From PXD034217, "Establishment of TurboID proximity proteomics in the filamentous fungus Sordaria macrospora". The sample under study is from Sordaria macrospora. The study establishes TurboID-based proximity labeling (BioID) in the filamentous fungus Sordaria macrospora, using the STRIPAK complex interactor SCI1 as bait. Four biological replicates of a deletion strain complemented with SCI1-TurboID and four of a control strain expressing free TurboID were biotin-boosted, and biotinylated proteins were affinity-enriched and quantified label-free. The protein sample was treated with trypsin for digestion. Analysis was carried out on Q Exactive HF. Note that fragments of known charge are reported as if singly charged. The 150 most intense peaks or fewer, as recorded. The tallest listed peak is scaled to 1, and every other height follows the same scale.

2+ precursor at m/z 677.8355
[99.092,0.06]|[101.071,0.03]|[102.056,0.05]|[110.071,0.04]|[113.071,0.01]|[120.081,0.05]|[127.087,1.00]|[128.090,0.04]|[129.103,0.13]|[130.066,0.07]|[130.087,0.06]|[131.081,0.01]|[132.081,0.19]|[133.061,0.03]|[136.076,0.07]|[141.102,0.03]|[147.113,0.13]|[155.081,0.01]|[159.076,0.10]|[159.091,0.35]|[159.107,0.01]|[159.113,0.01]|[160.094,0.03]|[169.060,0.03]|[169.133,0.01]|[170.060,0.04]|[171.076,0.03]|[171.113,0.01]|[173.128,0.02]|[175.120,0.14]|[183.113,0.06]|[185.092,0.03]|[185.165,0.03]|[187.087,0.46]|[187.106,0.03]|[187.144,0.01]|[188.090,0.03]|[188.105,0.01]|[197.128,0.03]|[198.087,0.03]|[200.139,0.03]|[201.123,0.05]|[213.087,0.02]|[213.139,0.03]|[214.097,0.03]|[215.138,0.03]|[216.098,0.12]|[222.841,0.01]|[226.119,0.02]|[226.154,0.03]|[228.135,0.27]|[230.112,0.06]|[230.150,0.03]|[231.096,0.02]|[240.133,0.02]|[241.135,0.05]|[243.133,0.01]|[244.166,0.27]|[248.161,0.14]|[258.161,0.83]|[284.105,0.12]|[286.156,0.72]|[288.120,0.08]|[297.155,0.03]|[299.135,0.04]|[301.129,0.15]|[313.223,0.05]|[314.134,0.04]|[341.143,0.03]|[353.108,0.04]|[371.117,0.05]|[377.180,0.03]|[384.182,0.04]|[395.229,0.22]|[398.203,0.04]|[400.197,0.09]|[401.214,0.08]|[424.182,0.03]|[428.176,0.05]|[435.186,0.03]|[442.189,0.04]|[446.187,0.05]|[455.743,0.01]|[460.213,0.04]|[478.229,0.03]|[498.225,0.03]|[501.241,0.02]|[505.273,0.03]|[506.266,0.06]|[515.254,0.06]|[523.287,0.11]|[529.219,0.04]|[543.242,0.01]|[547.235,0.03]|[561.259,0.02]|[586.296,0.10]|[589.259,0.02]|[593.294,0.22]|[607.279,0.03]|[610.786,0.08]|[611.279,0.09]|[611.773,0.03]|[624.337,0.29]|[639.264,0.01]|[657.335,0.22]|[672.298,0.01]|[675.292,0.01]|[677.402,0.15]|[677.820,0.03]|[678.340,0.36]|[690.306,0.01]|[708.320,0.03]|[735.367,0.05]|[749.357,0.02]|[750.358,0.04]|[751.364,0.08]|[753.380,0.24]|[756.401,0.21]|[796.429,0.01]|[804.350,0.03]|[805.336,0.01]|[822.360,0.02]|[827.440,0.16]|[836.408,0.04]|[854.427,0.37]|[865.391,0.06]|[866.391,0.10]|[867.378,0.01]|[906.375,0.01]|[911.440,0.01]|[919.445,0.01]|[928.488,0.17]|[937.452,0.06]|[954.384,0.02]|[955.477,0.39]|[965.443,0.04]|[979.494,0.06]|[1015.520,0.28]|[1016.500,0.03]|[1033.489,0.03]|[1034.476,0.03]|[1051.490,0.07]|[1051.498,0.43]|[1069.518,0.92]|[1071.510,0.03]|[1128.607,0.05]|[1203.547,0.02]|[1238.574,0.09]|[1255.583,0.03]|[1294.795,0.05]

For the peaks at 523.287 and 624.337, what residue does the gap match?
Delta = 101.050; match: threonine (T) (residue mass 101.048).

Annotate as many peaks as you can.
1069.518 is y9+; 258.161 is a2+; 286.156 is b2+; 955.477 is y8+; 854.427 is y7+; 159.091 is immonium W; 624.337 is y5+; 753.380 is y6+; 395.229 is y3+; 301.129 is int WN; 248.161 is y2+; 129.103 is y1-H2O+; 147.113 is y1+; 216.098 is int NT; 523.287 is y4+; 400.197 is b3+; 1238.574 is y10-NH3+; 130.087 is y1-NH3+; 230.112 is int TQ; 506.266 is y4-NH3+; 446.187 is int NTTE; 735.367 is y6-H2O+; 102.056 is immonium E; 120.081 is immonium F; 505.273 is y4-H2O+; 101.071 is immonium Q; 377.180 is int TQF; 198.087 is int NT-H2O; 478.229 is int TQFT; 230.150 is y2-H2O+; 160.094 is immonium W 13C; 501.241 is b4+; 213.087 is int TE-H2O; 231.096 is int TE; 188.105 is int NT-CO

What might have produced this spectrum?
VWNTTETQFTK
Chance of being right: 0.99